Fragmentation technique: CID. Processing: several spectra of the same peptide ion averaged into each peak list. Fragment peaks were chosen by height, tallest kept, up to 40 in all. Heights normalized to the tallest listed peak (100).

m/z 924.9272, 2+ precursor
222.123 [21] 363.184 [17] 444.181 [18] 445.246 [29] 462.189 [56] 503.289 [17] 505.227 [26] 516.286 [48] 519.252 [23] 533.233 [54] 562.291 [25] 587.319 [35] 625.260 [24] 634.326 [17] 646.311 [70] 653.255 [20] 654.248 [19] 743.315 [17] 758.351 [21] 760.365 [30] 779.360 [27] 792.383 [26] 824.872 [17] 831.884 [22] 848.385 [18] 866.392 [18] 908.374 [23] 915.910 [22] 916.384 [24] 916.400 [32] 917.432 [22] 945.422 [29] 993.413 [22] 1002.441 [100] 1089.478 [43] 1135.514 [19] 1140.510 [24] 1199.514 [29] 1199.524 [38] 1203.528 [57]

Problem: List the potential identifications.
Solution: DAFGAALNSGDDGAAAAQAR
Probability: 99%

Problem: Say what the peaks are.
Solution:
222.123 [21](unknown) 363.184 [17](unknown) 444.181 [18](b5-H2O) 445.246 [29](y4) 462.189 [56](b5) 503.289 [17](unknown) 505.227 [26](a6) 516.286 [48](y5) 519.252 [23](unknown) 533.233 [54](b6) 562.291 [25](unknown) 587.319 [35](y6) 625.260 [24](unknown) 634.326 [17](unknown) 646.311 [70](b7) 653.255 [20](unknown) 654.248 [19](unknown) 743.315 [17](b8-NH3) 758.351 [21](y17++) 760.365 [30](b8) 779.360 [27](unknown) 792.383 [26](unknown) 824.872 [17](unknown) 831.884 [22](y18++) 848.385 [18](unknown) 866.392 [18](unknown) 908.374 [23](unknown) 915.910 [22](precursor-H2O++) 916.384 [24](unknown) 916.400 [32](precursor-NH3++) 917.432 [22](unknown) 945.422 [29](y10) 993.413 [22](unknown) 1002.441 [100](y11) 1089.478 [43](y12) 1135.514 [19](unknown) 1140.510 [24](unknown) 1199.514 [29](unknown) 1199.524 [38](unknown) 1203.528 [57](y13)

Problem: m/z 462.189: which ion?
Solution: m/z 462.189 is identified as b5, representing the first 5 residues (DAFGA), charge 1+.

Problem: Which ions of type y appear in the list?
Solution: y4, y5, y6, y10, y11, y12, y13, y17 and y18.